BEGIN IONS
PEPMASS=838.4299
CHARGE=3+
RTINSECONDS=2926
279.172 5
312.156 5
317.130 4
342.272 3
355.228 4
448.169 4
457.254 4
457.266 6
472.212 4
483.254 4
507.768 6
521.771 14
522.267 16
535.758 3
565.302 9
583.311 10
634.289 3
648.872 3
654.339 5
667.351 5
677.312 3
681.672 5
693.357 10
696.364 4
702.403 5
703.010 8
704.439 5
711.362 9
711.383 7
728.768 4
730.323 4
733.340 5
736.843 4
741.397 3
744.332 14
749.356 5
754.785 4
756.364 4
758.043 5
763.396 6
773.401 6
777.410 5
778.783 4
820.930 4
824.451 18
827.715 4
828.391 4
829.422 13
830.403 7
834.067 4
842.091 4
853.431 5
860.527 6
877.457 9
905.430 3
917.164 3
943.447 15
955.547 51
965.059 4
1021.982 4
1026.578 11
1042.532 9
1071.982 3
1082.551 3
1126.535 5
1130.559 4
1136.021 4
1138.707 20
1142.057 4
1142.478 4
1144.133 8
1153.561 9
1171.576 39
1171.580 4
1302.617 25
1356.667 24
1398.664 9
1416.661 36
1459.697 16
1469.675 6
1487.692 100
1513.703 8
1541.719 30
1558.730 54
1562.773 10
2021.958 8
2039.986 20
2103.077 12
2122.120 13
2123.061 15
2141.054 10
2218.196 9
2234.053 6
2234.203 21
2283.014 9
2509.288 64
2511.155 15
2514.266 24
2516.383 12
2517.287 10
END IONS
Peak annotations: y6 at 702.40, y9 at 955.55, y10 at 1026.58, b4 at 457.25, b8 at 829.42, b10 at 1042.53, b10++ at 521.77, b11 at 1171.58, b12 at 1302.62, b13 at 1416.66, b14 at 1487.69, b15 at 1558.73, b16++ at 828.39, b20 at 2039.99, b21 at 2141.05, y4-NH3 at 457.27, b11-H2O at 1153.56, b13-H2O at 1398.66, b14-H2O at 1469.68, b15-NH3 at 1541.72, b20-H2O at 2021.96, b22-NH3++ at 1126.54, a14 at 1459.70, int MNA at 317.13, int PGVDLT at 583.31
Leading candidate: RNVSTGDVNVEMNAAPGVDLTQLL (prob. 99%)
Modifications: none | Calculated mass: 2512.2592 Da | Error: +3.5 ppm | Share of listed intensity explained: 45% | Bonds covered: 12 of 23 | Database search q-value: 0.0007 | Species: Homo sapiens | Residues whose order the peaks leave open: R1-S4, T5-V8, N9-V10, G17-V18, D19-L20, Q22-L24

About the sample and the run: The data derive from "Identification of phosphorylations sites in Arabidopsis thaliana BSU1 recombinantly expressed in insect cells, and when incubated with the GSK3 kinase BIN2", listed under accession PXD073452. Species of origin: Arabidopsis thaliana. enzyme=chymotrypsin.